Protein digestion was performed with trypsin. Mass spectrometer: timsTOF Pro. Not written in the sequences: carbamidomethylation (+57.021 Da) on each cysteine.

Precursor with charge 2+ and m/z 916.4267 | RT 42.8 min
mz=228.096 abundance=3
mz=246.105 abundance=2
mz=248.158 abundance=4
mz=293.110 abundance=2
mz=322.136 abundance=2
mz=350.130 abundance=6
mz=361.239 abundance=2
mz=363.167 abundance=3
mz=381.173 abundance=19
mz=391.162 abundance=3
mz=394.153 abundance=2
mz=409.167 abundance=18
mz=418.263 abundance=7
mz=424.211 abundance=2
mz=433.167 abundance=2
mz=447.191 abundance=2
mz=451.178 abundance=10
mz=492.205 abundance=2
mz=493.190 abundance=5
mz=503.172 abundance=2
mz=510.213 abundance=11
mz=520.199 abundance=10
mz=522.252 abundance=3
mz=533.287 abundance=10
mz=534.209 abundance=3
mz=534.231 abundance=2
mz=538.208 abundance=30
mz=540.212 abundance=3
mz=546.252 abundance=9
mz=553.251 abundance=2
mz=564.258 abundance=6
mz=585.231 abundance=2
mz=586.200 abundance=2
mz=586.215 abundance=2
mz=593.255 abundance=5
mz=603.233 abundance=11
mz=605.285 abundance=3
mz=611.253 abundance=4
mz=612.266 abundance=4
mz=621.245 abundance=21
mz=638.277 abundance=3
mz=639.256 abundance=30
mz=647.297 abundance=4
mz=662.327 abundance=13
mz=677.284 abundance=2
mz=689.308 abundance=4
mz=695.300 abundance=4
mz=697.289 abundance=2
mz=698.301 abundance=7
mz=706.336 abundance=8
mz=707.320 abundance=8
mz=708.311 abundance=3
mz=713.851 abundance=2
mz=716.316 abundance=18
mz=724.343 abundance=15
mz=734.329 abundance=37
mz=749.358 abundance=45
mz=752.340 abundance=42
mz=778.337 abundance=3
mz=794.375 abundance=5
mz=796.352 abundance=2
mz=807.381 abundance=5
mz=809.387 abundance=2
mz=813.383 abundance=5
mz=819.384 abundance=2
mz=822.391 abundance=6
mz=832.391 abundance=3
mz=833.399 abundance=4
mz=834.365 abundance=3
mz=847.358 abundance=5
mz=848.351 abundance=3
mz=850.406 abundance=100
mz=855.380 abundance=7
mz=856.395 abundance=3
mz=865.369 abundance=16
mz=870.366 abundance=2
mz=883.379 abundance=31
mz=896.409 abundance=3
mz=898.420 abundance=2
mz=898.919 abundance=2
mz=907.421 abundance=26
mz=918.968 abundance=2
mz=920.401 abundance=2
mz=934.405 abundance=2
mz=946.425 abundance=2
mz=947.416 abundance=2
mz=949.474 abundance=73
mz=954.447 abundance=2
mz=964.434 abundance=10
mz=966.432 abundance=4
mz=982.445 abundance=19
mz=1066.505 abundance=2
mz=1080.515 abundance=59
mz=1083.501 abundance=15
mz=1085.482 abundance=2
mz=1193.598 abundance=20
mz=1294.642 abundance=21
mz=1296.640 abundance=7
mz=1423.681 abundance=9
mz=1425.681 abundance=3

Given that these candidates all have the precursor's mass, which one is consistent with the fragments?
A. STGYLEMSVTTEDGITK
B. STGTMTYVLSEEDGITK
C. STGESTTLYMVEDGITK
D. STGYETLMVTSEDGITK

Result: D, STGYETLMVTSEDGITK. Match counts for b and y ions: 10 for A, 8 for B, 7 for C and 21 for D.

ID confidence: firm
Peak labels:
mz,ion
248.158,y2
361.239,y3
418.263,y4
533.287,y5
662.327,y6
749.358,y7
850.406,y8
949.474,y9
1080.515,y10
1193.598,y11
1294.642,y12
1423.681,y13
822.391,y15(2+)
246.105,b3
409.167,b4
538.208,b5
639.256,b6
752.340,b7
883.379,b8
982.445,b9
1083.501,b10
832.391,y8-H2O
813.383,y15-H2O(2+)
228.096,b3-H2O
391.162,b4-H2O
520.199,b5-H2O
621.245,b6-H2O
734.329,b7-H2O
865.369,b8-H2O
964.434,b9-H2O
381.173,a4
510.213,a5
724.343,a7
855.380,a8
954.447,a9
907.421,prec-H2O(2+)
293.110,int(YE)
322.136,int(TGY)
350.130,int(GYE)
451.178,int(TGYE)